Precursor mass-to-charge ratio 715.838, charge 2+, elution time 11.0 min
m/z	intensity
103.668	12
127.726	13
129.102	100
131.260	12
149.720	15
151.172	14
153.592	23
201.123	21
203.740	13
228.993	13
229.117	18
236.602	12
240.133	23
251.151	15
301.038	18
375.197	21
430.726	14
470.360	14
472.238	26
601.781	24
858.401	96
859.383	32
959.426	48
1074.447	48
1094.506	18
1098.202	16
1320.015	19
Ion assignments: y3 +AER at 375.20, y7 at 858.40, y8 +T at 959.43, y9 +D at 1074.45, y10++ +K at 601.78, b2 +VE at 229.12, b4 +KD at 472.24, a2 at 201.12
Peptide call: VEKDTPEQEAER (prob. 90%)
Modifications: none
Chemical formula: C58H95N17O25
Theoretical neutral mass: 1429.6685 Da
Bonds covered: 5 of 11
Order taken from the database: V1-E2, P6-E9, A10-R12

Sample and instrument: Organism(s): Nitrospira moscoviensis. Sample conditions: run type: fraction series; strain: M-1; genome: NZ_CP011801.1; material: cells; medium: NOB mineral salts medium with nitrite; setting: membrane bioreactor, steady state; extract: soluble protein fraction, high pH reversed-phase fractionated; fraction: high pH fraction 8. Cleavage enzyme: trypsin. The measurements were made on Q Exactive.